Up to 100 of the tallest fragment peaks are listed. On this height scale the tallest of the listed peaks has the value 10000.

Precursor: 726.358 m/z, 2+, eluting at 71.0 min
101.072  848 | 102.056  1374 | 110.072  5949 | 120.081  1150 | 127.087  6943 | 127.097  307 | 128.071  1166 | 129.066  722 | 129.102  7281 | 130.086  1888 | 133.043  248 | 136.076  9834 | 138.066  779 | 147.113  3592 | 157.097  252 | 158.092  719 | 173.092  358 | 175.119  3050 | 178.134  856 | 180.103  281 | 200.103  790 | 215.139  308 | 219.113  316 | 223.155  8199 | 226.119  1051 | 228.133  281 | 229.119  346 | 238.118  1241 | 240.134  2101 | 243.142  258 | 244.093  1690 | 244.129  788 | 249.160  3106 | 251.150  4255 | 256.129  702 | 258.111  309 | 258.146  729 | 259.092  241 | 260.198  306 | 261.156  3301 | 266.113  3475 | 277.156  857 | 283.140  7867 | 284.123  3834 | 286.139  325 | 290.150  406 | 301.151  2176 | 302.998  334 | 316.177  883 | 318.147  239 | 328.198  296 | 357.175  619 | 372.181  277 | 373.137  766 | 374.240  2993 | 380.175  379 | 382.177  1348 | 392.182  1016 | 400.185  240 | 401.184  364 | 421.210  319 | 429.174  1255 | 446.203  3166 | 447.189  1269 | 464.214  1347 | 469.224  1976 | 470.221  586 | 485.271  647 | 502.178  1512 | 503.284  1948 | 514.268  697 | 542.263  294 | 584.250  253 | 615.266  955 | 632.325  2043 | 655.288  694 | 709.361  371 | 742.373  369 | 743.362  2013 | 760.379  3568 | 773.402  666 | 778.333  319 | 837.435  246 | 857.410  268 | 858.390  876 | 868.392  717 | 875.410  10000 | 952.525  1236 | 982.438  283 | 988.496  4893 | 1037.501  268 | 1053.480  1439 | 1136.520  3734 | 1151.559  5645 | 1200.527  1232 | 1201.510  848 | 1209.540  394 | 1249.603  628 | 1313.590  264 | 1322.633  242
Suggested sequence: (carb)-EKYIDQEELNK
Confidence: 95%
Could also be: EK(carb)YIDQEELNK, 5%
The peaks do not settle the modification site.
Modifications: carbamylation on the N-terminus
Formula: C62H98N16O24
Theoretical neutral mass: 1450.6940 Da
Explained intensity: 57%
Neutral mass: 1450.701 Da
Assignments for the leading candidate: 101.072 (immonium Q), 102.056 (immonium E), 129.102 (y1-H2O), 130.086 (y1-NH3), 136.076 (immonium Y), 147.113 (y1), 228.133 (int LN), 229.119 (int ID), 244.093 (int DQ), 244.129 (y2-NH3), 249.160 (int YI-CO), 259.092 (int EE), 261.156 (y2), 277.156 (int YI), 283.140 (b2-H2O), 284.123 (b2-NH3), 301.151 (b2), 357.175 (int IDQ), 372.181 (y6-NH3^2+), 373.137 (int DQE), 374.240 (y3), 392.182 (int YID), 446.203 (b3-H2O), 447.189 (b3-NH3), 464.214 (b3), 485.271 (y4-H2O), 502.178 (int DQEE), 503.284 (y4), 632.325 (y5), 742.373 (y6-H2O), 743.362 (y6-NH3), 760.379 (y6), 858.390 (y7-NH3), 875.410 (y7), 988.496 (y8), 1151.559 (y9)

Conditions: The biological source of the sample is Homo sapiens. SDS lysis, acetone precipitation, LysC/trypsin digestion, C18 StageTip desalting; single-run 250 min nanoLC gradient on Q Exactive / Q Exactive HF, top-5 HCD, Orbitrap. The sample: material: cell line; strain: OVKATE. Digestion was done with trypsin. Which fragmentation method? HCD.